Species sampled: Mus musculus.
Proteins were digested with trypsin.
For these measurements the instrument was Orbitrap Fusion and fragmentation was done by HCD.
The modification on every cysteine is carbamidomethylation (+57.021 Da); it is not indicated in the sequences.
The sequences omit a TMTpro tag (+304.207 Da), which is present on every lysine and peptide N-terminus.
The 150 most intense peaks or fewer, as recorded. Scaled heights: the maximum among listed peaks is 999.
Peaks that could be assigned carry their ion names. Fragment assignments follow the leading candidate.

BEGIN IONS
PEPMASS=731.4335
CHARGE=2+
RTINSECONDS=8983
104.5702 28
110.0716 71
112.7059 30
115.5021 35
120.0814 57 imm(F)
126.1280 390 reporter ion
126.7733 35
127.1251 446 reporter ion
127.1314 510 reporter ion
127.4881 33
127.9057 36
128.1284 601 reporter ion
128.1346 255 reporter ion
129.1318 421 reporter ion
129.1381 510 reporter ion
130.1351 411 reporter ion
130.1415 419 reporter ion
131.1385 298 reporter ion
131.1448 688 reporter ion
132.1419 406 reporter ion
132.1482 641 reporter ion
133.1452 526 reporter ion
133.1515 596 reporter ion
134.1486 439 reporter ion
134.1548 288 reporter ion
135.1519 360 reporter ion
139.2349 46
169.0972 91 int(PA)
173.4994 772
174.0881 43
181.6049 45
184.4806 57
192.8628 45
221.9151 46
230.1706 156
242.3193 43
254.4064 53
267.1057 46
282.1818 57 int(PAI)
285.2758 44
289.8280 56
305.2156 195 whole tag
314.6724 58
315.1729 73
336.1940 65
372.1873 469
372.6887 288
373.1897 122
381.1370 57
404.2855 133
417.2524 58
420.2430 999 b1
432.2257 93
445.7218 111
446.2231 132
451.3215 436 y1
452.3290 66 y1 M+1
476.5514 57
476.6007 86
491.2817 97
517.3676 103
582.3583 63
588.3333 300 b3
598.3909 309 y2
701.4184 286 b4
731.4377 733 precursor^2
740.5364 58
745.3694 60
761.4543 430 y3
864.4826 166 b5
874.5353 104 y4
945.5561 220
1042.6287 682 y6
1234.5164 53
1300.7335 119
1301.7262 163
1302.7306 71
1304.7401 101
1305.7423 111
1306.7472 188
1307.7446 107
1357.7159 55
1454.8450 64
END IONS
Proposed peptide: DPAIYFK
Certainty: 0.99
PTMs: only the fixed ones
Formula: C58[13C]14H110N10[15N]4O17
Error: +0.0 ppm
Intensity explained: 72%
Bond coverage: 5 of 6
Protein match: Calreticulin (Calr, P14211)
Measured neutral mass: 1460.852 Da